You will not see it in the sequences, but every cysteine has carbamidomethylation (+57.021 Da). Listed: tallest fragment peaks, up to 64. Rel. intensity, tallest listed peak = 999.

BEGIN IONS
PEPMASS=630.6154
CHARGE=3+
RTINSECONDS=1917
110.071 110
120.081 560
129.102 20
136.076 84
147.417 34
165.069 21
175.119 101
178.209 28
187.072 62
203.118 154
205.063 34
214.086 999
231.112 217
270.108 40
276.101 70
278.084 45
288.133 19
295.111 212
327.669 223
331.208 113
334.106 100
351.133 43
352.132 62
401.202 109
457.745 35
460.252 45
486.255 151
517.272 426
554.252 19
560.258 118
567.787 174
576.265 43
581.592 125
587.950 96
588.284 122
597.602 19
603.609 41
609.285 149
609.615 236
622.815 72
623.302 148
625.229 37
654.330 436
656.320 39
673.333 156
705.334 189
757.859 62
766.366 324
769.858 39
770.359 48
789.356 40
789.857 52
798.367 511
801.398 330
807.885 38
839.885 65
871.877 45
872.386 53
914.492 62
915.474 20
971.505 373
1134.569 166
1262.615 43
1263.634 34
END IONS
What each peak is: y1 = 175.119 | y3 = 331.208 | y4 = 460.252 | y5 = 517.272 | y6 = 654.330 | y6(2+) = 327.669 | y7 = 801.398 | y7(2+) = 401.202 | y8(2+) = 457.745 | y9 = 971.505 | y9(2+) = 486.255 | y10 = 1134.569 | y10(2+) = 567.787 | y11 = 1262.615 | y12(2+) = 705.334 | y13(2+) = 769.858 | y14(2+) = 798.367 | y15(2+) = 871.877 | y15(3+) = 581.592 | b2 = 295.111 | b3 = 352.132 | y11-H2O(2+) = 622.815 | y11-NH3(2+) = 623.302 | y12-CH4SO(2+) = 673.333 | y14-CH4SO(2+) = 766.366 | y14-H2O(2+) = 789.356 | y14-NH3(2+) = 789.857 | y15-CH4SO(2+) = 839.885 | b2-CH4SO = 231.112 | b3-CH4SO = 288.133 | parent-CH4SO(3+) = 609.285 | int. GE = 187.072 | int. M(+15.99)G = 205.063 | int. M(+15.99)Q = 276.101 | int. M(+15.99)GE = 334.106 | Imm-H = 110.071 | Imm-F = 120.081 | Imm-Y = 136.076 | parent-CH4SO(3+) 13C = 609.615 | y13(2+) 13C = 770.359 | y15(2+) 13C = 872.386 | y11 13C = 1263.634
Assignment: FM(+15.99)GEM(+15.99)QYGLFHGEGVR, firm
PTMs: oxidation on M2 and oxidation on M5
Elemental formula: C83H120N22O25S2
Theoretical neutral mass: 1888.8236 Da
Explained intensity: 76%
Residues whose order the peaks leave open: G14-V15

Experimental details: Sample conditions: run type: standard; material: synthetic tryptic peptide pool. Spectra were recorded on Orbitrap Fusion ETD using HCD fragmentation. The sample consists of synthetic peptides.